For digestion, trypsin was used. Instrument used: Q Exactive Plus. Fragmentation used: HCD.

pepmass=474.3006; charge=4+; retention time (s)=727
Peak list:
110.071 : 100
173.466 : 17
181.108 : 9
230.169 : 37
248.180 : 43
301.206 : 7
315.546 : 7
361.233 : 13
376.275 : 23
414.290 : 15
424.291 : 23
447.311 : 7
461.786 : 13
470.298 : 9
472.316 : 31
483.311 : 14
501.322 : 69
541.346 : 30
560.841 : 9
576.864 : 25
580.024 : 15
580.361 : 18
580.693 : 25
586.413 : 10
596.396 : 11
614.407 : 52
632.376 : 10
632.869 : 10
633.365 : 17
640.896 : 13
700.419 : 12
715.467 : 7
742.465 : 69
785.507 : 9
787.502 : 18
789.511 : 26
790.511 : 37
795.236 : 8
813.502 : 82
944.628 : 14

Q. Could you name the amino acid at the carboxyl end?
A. Lysine, symbol K.

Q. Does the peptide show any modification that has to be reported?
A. Yes. Modification entry: a TMT 6/10/11-plex tag on the N-terminus, a TMT 6/10/11-plex tag on K10 and a TMT 6/10/11-plex tag on K11.

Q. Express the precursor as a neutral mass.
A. Subtract 1.00728 from the m/z and multiply the result by 4: 1893.173 Da.

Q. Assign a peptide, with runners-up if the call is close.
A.
* (tmt)-ALSIQAHPNK(tmt)K(tmt) (prob. 0.99)

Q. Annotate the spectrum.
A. 110.071 = H immonium; 230.169 = tag ion; 301.206 = b1; 315.546 = y4^3; 361.233 = y5^3; 376.275 = y1; 414.290 = b2; 424.291 = y3^2; 483.311 = b3-H2O; 501.322 = b3; 541.346 = y5^2; 576.864 = y6^2; 586.413 = a4; 596.396 = b4-H2O; 614.407 = b4; 632.376 = y7-NH3^2; 640.896 = y7^2; 742.465 = b5; 785.507 = a6; 813.502 = b6; 944.628 = y4

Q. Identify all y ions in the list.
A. y1, y3, y4, y5, y6 and y7.

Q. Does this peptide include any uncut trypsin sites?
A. 1, located after K10.

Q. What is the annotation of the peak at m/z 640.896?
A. At m/z 640.896: y7^2, corresponding to the last 7 residues (QAHPNKK), charge 2+.

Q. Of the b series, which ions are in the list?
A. b1, b2, b3, b4, b5 and b6.